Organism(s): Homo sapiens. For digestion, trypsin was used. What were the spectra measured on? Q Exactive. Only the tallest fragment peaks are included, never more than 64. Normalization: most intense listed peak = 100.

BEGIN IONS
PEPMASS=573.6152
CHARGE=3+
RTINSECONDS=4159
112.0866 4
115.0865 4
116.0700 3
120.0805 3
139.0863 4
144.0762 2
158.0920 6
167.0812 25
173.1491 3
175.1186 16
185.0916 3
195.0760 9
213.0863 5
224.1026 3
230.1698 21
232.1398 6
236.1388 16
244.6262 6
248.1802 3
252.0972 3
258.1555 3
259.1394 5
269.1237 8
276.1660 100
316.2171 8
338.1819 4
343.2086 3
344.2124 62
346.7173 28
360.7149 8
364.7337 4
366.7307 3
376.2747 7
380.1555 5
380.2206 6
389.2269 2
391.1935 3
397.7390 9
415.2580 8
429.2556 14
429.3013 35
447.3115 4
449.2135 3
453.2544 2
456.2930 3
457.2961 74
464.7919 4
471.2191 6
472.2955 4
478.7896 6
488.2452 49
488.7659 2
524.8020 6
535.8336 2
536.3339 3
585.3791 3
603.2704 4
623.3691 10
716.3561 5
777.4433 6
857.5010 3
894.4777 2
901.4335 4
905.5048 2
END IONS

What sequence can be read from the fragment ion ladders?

Precursor record: m/z 573.6152 | charge 3+ | neutral mass 1717.824 Da.

The y ions, taken from the C-terminus, build up from water plus a proton (19.018):
y1 175.1186: +156.1008 = R
y2 276.1660: +101.0474 = T
y3 391.1935: +115.0275 = D
y4 488.2452: +97.0517 = P
y5 603.2704: +115.0252 = D
y6 716.3561: +113.0857 = L/I
y8 901.4335: +185.0774 = tentatively A + N, or G + Q, order unknown
Last y -> MH+ (whole peptide): 817.40 = residues not identified by this step

b ladder as read from the N-terminus, with a proton (1.007) as the base:
b1 344.2124: +343.2051 = N with the terminal +229.16
b2 457.2961: +113.0837 = L/I

From b 457.2961, y 901.4335 and the neutral mass: 361.11 = residues not identified by this step

What the steps support is [TMT6plex]-NL[gap 361.11][gap 185.0774]LDPDTR; they leave the rest open. I and L are not distinguished.

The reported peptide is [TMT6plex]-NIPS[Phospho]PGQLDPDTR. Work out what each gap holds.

PS[Phospho]P weighs 361.104, for the gap of 361.11.
GQ weighs 185.080, for the gap of 185.0774.
The peptide's calculated mass is 1717.824 Da.

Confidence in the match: firm
Assigned peaks:
m/z 175.12: y1 +R
m/z 276.17: y2 +T
m/z 391.19: y3 +D
m/z 488.25: y4 +P
m/z 244.63: y4(2+)
m/z 603.27: y5 +D
m/z 716.36: y6 +L
m/z 901.43: y8 +GQ
m/z 344.21: b1 +[TMT6plex]-N
m/z 457.30: b2 +I
m/z 158.09: y1-NH3
m/z 258.16: y2-H2O
m/z 259.14: y2-NH3
m/z 471.22: y4-NH3
m/z 536.33: b3-H2O
m/z 623.37: b4-H3PO4
m/z 777.44: b6-H3PO4
m/z 905.50: b7-H3PO4
m/z 316.22: a1
m/z 429.30: a2
m/z 185.09: int. DP-CO
m/z 213.09: int. DP
m/z 112.09: immonium R-NH3
m/z 230.17: cleaved tag